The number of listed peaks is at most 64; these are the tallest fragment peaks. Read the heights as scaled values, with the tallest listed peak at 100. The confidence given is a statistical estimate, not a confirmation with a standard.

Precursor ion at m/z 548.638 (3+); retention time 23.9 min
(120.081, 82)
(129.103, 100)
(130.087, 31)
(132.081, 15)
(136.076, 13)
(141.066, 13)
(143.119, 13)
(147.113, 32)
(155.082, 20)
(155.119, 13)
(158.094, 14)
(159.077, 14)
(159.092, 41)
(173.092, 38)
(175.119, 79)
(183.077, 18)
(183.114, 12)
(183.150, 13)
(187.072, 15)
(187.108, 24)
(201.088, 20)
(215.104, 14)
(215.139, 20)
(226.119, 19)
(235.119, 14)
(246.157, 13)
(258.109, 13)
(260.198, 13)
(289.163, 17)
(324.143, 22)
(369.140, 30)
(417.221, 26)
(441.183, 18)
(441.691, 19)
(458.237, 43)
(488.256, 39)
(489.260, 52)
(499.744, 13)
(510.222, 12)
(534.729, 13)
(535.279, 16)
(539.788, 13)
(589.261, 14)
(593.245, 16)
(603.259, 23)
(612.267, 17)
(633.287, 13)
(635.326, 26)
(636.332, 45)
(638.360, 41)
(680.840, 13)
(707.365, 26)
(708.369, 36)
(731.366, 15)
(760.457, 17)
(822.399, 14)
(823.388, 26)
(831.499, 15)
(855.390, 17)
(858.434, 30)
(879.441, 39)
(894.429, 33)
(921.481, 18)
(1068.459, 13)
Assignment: KVDVQNEAGTKN[Deamidated]VIK
Confidence: 55%
Not ruled out: another sequence or form (45%)
Precursor neutral mass: 1642.892 Da
Peak annotations:
(120.081, 82) [n/a]
(129.103, 100) [y_1-H2O+]
(130.087, 31) [y_1-NH3+]
(132.081, 15) [n/a]
(136.076, 13) [n/a]
(141.066, 13) [n/a]
(143.119, 13) [n/a]
(147.113, 32) [y_1+]
(155.082, 20) [n/a]
(155.119, 13) [n/a]
(158.094, 14) [n/a]
(159.077, 14) [n/a]
(159.092, 41) [n/a]
(173.092, 38) [n/a]
(175.119, 79) [n/a]
(183.077, 18) [n/a]
(183.114, 12) [n/a]
(183.150, 13) [n/a]
(187.072, 15) [n/a]
(187.108, 24) [n/a]
(201.088, 20) [n/a]
(215.104, 14) [n/a]
(215.139, 20) [n/a]
(226.119, 19) [n/a]
(235.119, 14) [n/a]
(246.157, 13) [n/a]
(258.109, 13) [n/a]
(260.198, 13) [y_2+]
(289.163, 17) [n/a]
(324.143, 22) [n/a]
(369.140, 30) [n/a]
(417.221, 26) [n/a]
(441.183, 18) [n/a]
(441.691, 19) [n/a]
(458.237, 43) [n/a]
(488.256, 39) [n/a]
(489.260, 52) [n/a]
(499.744, 13) [n/a]
(510.222, 12) [n/a]
(534.729, 13) [n/a]
(535.279, 16) [n/a]
(539.788, 13) [n/a]
(589.261, 14) [n/a]
(593.245, 16) [n/a]
(603.259, 23) [n/a]
(612.267, 17) [n/a]
(633.287, 13) [n/a]
(635.326, 26) [n/a]
(636.332, 45) [n/a]
(638.360, 41) [n/a]
(680.840, 13) [n/a]
(707.365, 26) [n/a]
(708.369, 36) [n/a]
(731.366, 15) [n/a]
(760.457, 17) [y_7+]
(822.399, 14) [n/a]
(823.388, 26) [n/a]
(831.499, 15) [y_8+]
(855.390, 17) [n/a]
(858.434, 30) [n/a]
(879.441, 39) [n/a]
(894.429, 33) [n/a]
(921.481, 18) [n/a]
(1068.459, 13) [n/a]

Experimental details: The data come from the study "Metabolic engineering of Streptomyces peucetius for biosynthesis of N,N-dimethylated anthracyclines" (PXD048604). Taxonomy: Streptomyces peucetius subsp. caesius. The proteins had been digested by trypsin. Data were collected with HCD fragmentation on Q Exactive HF.